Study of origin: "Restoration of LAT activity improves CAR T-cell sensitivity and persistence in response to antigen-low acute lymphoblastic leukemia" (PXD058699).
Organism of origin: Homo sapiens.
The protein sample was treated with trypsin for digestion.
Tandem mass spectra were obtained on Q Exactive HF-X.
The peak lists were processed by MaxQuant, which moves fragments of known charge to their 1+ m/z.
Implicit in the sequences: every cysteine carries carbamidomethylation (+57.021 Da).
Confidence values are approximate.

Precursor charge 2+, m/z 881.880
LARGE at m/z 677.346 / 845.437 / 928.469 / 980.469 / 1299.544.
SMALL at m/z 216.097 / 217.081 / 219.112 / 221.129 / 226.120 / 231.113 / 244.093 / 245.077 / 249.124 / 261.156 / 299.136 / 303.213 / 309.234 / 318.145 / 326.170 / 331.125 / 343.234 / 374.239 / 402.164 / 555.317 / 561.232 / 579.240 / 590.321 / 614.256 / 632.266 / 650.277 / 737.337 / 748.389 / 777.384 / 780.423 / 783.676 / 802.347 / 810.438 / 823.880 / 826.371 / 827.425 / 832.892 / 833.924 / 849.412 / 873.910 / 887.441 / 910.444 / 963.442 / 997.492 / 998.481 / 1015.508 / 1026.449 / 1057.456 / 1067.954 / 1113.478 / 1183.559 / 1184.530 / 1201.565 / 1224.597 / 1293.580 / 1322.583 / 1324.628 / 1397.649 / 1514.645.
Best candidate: FTSQDAST[Phospho]PASSELNK - 98%
Molecular formula: C70H112N19O32P
Share of listed intensity explained: 60%
Backbone bonds with an ion: 11 of 15
Protein's organism: Homo sapiens
Order not fixed by the main ion series: F1-T2, S3-Q4, S12-E13, N15-K16
Peak annotations:
mz,ion
216.097,int. SQ
217.081,int. SE
221.129,a2+
231.113,b2-H2O+
244.093,int. QD
249.124,b2+
261.156,y2+
318.145,b3-H2O+
331.125,int. SQD
374.239,y3+
402.164,int. SQDA
561.232,b5-H2O+
579.240,b5+
590.321,y5+
632.266,b6-H2O+
650.277,b6+
677.346,y6+
748.389,y7+
827.425,y8-H2O+
832.892,precursor-H3PO4++
845.437,y8+
928.469,y9-H3PO4+
1015.508,y10-H3PO4+
1026.449,y9+
1113.478,y10+
1184.530,y11+
1201.565,y12-H3PO4+
1299.544,y12+
1514.645,y14+